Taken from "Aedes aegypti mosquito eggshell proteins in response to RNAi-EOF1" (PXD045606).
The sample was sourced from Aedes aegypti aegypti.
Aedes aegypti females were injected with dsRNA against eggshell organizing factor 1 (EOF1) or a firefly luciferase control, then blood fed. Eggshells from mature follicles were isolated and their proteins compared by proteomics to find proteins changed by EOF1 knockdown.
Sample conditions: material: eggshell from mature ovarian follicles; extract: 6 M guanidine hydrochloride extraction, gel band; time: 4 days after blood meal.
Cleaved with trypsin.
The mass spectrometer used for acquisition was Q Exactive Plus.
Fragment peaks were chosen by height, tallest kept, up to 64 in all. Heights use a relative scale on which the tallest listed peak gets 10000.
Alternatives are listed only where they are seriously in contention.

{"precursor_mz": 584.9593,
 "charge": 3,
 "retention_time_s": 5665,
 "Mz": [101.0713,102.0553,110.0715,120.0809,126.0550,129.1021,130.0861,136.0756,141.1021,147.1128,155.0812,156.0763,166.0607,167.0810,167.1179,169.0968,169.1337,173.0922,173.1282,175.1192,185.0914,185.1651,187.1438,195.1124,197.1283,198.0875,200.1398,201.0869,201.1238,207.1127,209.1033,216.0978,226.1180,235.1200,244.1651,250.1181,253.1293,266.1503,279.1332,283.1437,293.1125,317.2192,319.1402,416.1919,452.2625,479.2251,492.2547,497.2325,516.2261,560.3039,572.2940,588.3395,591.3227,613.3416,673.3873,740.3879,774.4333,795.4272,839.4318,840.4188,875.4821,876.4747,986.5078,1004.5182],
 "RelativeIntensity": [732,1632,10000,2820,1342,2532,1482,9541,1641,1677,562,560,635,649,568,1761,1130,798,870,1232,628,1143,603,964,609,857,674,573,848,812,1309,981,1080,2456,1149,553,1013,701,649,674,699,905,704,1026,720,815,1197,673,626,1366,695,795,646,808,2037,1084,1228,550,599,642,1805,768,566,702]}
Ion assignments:
y1 +K 147.1128
y3 +GL 317.2192
y5 +NE 560.3039
y6 +L 673.3873
y7 +T 774.4333
y8 +T 875.4821
y9 +E 1004.5182
b2 +EA 201.0869
y1-H2O 129.1021
y1-NH3 130.0861
y9-H2O 986.5078
b5-H2O 497.2325
a1 102.0553
a2 173.0922
imm. Y 136.0756
Ranking:
1) EAVNTAYETTLNEGLK (confidence 99%)
Modifications: none
Monoisotopic mass: 1751.8578 Da
Precursor mass error: -1.0 ppm
Share of listed intensity explained: 34%
Backbone bonds with an ion: 8 of 15
Observed mass: 1751.856 Da
Stretches of unproven order: E1-A2, V3-Y7, N12-E13, G14-L15